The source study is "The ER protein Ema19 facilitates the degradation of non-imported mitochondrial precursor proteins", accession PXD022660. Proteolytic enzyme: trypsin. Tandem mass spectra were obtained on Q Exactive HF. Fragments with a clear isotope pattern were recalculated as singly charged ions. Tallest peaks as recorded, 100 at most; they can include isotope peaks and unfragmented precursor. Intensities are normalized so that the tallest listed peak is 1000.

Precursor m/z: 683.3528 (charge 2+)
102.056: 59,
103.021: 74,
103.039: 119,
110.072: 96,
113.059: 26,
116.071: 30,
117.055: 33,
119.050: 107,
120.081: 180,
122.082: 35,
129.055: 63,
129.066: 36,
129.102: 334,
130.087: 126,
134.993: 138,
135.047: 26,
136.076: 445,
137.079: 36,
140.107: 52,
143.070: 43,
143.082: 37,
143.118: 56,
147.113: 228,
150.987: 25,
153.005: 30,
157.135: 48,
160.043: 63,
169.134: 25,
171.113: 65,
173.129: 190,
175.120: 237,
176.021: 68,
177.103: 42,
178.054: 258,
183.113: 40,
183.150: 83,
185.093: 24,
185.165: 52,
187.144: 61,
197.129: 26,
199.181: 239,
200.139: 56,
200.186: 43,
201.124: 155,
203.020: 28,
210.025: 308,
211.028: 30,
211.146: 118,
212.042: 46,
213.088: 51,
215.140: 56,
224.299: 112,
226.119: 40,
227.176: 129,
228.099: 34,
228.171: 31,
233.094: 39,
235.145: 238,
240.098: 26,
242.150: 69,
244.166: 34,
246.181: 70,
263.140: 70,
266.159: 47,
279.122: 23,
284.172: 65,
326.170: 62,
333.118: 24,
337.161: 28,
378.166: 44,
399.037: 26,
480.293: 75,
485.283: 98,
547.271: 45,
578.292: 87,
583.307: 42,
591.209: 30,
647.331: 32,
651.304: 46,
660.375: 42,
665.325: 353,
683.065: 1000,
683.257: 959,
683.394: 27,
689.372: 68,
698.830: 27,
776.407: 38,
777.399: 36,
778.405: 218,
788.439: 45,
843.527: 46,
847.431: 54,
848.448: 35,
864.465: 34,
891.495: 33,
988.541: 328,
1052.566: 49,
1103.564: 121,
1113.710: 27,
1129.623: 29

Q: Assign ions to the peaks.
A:
Imm-Y: 136.08
Imm-Y iso1: 137.08
y1: 175.12
a2: 235.15
b2: 263.14
internal DPI: 326.17
b3: 378.17
y6: 578.29
y7: 665.33
y8: 778.41
y9: 891.50
y10: 988.54
y11: 1103.56

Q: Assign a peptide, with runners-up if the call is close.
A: YVDPILSGTSSAR
Confidence: 99%
Could also be: none

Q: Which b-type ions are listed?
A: b2 and b3.

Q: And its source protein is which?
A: Clathrin coat assembly protein AP180B (YAP1802, P53309, Saccharomyces cerevisiae), residues 24 to 36.

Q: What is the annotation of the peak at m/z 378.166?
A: The identity of the m/z 378.166 peak is b3: the first 3 residues (YVD), charge 1+.

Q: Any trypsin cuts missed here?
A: No missed cleavages.